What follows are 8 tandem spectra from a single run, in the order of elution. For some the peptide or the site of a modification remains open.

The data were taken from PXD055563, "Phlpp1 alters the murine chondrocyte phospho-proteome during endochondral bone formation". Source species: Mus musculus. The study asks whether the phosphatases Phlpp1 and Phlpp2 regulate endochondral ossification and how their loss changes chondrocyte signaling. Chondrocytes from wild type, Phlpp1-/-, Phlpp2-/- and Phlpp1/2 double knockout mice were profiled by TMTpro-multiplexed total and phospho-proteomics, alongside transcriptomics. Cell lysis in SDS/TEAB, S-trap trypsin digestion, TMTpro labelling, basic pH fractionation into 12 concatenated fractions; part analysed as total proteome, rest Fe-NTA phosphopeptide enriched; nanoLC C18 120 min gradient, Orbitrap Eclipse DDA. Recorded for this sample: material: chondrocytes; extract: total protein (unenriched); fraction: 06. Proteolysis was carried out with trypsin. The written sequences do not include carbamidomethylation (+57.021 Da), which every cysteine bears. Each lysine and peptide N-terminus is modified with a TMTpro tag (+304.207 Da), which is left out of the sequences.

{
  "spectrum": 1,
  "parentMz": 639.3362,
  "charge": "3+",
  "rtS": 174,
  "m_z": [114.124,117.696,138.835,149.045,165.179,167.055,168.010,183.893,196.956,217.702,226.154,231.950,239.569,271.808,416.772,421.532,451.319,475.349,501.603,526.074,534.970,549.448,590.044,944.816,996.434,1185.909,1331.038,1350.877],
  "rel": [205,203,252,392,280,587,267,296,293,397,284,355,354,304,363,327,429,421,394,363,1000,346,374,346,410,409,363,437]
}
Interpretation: unknown

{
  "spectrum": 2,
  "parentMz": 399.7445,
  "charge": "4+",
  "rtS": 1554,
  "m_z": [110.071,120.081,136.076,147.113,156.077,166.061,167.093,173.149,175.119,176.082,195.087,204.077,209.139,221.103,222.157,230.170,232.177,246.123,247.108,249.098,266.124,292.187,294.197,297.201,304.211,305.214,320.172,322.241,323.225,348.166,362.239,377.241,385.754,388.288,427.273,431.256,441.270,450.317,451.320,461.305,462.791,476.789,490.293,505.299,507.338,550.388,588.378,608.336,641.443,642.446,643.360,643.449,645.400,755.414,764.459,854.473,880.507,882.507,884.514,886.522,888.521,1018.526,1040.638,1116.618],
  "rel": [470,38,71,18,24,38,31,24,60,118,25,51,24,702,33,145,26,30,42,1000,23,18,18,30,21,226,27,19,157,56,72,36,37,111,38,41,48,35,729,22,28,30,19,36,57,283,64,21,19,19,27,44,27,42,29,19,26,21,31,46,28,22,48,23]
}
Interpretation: unassigned

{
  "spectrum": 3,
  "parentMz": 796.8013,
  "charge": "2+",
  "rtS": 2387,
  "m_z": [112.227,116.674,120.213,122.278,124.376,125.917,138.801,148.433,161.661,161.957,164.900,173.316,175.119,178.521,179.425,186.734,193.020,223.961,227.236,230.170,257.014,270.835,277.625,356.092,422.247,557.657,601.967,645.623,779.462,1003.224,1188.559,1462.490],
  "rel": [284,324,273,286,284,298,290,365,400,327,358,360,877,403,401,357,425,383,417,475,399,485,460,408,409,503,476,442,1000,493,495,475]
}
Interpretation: no confident match

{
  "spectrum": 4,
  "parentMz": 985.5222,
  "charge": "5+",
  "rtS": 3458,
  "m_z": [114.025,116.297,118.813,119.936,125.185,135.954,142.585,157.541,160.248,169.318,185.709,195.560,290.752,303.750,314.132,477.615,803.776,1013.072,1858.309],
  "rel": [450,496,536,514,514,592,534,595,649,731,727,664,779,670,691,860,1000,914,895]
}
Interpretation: not identified

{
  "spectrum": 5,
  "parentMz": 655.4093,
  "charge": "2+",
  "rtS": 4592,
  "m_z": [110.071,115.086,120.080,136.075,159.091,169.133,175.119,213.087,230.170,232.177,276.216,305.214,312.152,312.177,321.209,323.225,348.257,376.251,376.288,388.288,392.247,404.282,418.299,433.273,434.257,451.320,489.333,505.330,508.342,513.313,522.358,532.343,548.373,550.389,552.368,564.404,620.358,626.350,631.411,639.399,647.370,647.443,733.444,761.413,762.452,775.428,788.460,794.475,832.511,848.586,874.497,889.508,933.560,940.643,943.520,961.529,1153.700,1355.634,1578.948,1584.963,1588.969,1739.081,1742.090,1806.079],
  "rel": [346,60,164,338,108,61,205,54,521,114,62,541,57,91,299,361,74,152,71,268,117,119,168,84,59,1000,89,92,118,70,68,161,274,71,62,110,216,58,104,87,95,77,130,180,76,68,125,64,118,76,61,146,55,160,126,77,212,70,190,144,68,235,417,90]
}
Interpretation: unassigned

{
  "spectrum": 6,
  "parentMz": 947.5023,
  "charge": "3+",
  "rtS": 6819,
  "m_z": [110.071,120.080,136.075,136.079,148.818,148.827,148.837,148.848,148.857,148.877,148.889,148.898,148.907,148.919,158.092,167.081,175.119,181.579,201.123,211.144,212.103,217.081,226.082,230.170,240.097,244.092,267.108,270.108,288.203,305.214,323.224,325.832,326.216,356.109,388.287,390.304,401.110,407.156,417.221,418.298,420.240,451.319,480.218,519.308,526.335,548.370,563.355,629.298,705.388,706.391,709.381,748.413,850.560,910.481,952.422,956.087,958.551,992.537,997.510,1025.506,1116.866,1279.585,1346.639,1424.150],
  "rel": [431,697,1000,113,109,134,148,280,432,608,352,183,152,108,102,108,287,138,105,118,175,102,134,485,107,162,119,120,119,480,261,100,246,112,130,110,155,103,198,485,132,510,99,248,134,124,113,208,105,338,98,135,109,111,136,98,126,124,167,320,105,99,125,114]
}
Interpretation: unassigned

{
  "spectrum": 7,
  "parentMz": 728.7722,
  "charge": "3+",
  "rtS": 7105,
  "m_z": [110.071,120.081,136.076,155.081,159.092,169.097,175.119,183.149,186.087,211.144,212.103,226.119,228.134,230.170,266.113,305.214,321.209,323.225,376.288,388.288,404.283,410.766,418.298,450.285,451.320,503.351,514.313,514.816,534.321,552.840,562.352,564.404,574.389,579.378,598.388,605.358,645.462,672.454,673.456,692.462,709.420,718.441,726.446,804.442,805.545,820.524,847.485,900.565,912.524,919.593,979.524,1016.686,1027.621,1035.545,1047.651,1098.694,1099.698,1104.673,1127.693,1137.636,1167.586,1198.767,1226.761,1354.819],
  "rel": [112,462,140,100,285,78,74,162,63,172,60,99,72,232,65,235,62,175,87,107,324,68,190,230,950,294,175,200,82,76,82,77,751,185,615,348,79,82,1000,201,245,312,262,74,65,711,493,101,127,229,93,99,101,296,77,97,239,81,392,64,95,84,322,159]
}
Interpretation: no reliable match
Several fragments fit a peptide of similar m/z: GATALEMGMPLLLQK (3+, m/z 727.76): y1 451.320, b3 534.321, y2 579.378, b4 605.358, y3 692.462, b5 718.441, y4 805.545, b6 847.485, b8 1035.545

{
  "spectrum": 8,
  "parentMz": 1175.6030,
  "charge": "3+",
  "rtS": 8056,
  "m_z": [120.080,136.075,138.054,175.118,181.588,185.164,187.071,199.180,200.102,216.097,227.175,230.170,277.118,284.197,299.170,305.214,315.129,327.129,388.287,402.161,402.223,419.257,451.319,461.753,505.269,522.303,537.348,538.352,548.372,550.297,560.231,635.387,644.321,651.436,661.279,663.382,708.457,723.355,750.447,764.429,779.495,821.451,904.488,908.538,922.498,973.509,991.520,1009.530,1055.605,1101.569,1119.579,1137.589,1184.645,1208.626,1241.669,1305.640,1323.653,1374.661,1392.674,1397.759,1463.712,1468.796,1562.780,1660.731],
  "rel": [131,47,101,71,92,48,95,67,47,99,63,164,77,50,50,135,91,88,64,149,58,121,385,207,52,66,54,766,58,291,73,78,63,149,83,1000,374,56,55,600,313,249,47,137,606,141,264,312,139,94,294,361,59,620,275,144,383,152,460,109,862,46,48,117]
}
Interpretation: no peptide assigned